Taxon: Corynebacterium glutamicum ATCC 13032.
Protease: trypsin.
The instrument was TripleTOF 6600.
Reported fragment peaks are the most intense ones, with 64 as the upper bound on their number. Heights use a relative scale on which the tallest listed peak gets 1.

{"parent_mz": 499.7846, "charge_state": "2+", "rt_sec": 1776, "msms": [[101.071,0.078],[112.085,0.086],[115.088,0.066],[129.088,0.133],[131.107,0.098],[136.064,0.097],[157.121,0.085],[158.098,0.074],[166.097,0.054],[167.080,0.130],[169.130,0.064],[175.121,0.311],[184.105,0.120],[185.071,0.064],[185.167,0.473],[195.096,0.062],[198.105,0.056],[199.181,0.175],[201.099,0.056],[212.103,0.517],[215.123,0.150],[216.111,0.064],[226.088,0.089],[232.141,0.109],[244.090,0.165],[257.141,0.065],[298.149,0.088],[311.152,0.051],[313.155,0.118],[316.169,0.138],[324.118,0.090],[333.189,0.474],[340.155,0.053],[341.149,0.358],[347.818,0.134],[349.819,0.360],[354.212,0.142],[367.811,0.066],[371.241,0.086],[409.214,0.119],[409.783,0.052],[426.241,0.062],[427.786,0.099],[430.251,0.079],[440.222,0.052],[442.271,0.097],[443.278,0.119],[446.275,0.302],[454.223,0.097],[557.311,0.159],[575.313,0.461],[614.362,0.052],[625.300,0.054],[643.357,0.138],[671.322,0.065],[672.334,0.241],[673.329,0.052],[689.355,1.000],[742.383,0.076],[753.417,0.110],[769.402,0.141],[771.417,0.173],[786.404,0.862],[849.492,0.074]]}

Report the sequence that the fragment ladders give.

With m/z 499.7846 and charge 2+, the precursor has a neutral mass of 997.555 Da.

Starting from water plus a proton (19.018), the y series reads from the C-terminus:
y1 175.121: +156.103 = R
y2 232.141: +57.020 = G
y3 333.189: +101.048 = T
y4 446.275: +113.086 = L/I
y5 575.313: +129.038 = E
y6 689.355: +114.042 = N
y7 786.404: +97.049 = P
Taking the last y ion from MH+ leaves 212.16 = a gap that fits L/I + V (order open)

Reading, N- to C-terminus: [gap 212.16]PNELTGR (unresolved stretches are given as masses). L is written for L/I.

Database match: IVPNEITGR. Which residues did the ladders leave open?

The gap of 212.16 is IV, calculated 212.152.
Its calculated mass is 997.556 Da, and the precursor gives 997.555.

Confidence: near certain, 99%
Interpreted peaks: 175.121 y1, 185.167 a2, 212.103 int PN, 215.123 y4-NH3++, 232.141 y2, 333.189 y3, 341.149 int PNE, 446.275 y4, 557.311 y5-H2O, 575.313 y5, 672.334 y6-NH3, 689.355 y6, 786.404 y7